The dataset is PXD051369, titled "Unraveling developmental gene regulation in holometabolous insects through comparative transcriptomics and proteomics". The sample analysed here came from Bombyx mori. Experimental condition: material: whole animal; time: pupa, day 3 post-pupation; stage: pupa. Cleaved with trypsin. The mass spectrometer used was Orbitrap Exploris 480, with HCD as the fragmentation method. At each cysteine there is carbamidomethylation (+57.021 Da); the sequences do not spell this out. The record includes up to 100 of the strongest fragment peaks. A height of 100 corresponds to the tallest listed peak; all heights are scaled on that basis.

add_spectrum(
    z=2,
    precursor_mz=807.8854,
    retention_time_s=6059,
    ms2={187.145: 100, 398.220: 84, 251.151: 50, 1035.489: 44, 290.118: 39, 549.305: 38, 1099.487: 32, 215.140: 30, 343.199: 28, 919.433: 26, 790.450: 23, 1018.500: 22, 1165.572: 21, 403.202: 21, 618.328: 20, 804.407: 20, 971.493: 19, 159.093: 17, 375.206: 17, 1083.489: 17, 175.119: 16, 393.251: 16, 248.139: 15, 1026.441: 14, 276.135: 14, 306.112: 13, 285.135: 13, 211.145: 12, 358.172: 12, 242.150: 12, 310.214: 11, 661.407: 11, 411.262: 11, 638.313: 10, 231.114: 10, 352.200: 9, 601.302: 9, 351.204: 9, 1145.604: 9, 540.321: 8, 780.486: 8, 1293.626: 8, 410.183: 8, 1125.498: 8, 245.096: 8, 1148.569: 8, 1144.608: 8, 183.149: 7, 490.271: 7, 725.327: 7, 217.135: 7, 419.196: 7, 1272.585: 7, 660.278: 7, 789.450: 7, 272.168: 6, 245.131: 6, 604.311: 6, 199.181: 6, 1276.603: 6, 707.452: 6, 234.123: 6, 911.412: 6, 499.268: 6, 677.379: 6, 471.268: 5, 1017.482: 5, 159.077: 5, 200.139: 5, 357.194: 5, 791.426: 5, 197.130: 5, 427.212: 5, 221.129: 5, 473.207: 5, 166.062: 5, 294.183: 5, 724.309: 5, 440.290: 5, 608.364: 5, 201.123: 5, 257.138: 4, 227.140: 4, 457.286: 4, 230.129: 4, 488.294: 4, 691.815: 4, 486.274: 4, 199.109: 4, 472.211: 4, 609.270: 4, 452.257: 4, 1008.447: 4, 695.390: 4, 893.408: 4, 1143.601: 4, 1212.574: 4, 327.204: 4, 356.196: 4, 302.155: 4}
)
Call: TGMLLPTLDMTM(+15.99)M(+15.99)K
Match confidence: 0.35
Next best: TGMLLPTLDM(+15.99)TMM(+15.99)K (0.30); TGMLLPTLDM(+15.99)TM(+15.99)MK (0.20)
The fragments leave the site open.
Ions assigned, assuming the first:
* 1035.489 = y9-CH4SO
* 290.118 = b3
* 1099.487 = y9
* 403.202 = b4
* 375.206 = a4
* 1148.569 = y10-CH4SO
* 159.077 = b2
* 1212.574 = y10